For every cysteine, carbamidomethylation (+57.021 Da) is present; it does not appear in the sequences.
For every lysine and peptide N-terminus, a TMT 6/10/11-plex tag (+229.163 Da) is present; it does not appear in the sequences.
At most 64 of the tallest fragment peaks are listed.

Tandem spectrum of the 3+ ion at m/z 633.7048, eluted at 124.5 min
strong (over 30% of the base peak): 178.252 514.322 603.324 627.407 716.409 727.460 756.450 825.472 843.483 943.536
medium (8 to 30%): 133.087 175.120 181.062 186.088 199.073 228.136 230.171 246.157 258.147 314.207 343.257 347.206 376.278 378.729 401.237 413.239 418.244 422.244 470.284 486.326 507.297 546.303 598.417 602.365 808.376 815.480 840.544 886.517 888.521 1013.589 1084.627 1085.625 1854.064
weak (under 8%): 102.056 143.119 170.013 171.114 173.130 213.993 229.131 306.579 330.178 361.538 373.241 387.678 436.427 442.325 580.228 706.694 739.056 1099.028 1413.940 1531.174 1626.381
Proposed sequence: GNLLESIGAVLGQATAR
How sure: 99%
Alternative assignments: none found
Mods: only the fixed ones
Chemical formula: C79[13C]4H144N23[15N]O26
Monoisotopic mass: 1898.0788 Da
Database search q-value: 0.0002
Neutral mass: 1898.093 Da
Peak assignments:
m/z 102.056: imm(E)
m/z 143.119: int(IG-CO)
m/z 171.114: int(IG)
m/z 175.120: y1
m/z 186.088: int(GQ)
m/z 228.136: int(NL)
m/z 229.131: y2-NH3
m/z 230.171: whole tag
m/z 246.157: y2
m/z 258.147: int(SIG)
m/z 330.178: y3-NH3
m/z 347.206: y3
m/z 373.241: a2
m/z 401.237: b2
m/z 418.244: y4
m/z 486.326: a3
m/z 514.322: b3
m/z 546.303: y5
m/z 603.324: y6
m/z 627.407: b4
m/z 716.409: y7
m/z 756.450: b5
m/z 815.480: y8
m/z 825.472: b6-H2O
m/z 843.483: b6
m/z 886.517: y9
m/z 943.536: y10
m/z 1013.589: b8
m/z 1084.627: b9
m/z 1085.625: b9 iso1

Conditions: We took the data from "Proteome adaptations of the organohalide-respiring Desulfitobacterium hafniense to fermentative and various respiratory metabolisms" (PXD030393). The sample was taken from Desulfitobacterium hafniense DCB-2. The sample: strain: DCB-2; material: cells; extract: OFF-Gel peptide fraction; fraction: 07. The protein sample was treated with trypsin for digestion. Instrument = Orbitrap Fusion Lumos; fragmentation = HCD.